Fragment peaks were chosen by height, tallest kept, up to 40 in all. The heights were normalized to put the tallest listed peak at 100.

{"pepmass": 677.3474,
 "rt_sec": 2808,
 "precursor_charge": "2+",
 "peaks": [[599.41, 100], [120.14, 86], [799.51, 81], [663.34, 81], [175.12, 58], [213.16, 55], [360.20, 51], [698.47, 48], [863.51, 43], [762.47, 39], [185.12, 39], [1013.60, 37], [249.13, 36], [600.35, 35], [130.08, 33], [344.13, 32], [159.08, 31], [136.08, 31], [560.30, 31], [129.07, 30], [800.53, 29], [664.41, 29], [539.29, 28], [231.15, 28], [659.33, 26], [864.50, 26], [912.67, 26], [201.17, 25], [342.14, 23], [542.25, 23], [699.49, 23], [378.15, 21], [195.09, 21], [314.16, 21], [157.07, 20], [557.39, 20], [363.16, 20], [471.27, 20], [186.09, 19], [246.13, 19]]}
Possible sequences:
* ETFLTVGAAAM[Oxidation]AR, 0.99
Chemical formula: C58H96N16O19S; Calculated monoisotopic mass: 1352.6758 Da; Precursor error: +3.3 ppm; Matched intensity: 38%; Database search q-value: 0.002; Protein match: Short-chain dehydrogenase, putative (Tb05.30H13.140, Q57VE2); Residues: 245-257; Taxon: Trypanosoma brucei
Interpreted peaks: immonium F = 120.14, y1-H2O = 157.07, y1 = 175.12, b2-H2O = 213.16, b2 = 231.15, y2 = 246.13, b3-H2O = 360.20, b3 = 378.15, y7 = 663.34, y7 isotope = 664.41, y8 = 762.47, y9 = 863.51, y9 isotope = 864.50

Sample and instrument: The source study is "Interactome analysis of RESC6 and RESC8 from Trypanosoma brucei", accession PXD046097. The origin of the sample is Trypanosoma brucei. Sample conditions: strain: procyclic form 29-13; material: mitochondrial extract; extract: streptavidin pulldown of biotinylated proteins; genotype: RESC8-TurboID, RESC14 RNAi. Digestion enzyme: trypsin. Spectra were acquired by HCD fragmentation; the instrument was Orbitrap Fusion Lumos. The fragment scans are low resolution (about ±0.5 m/z).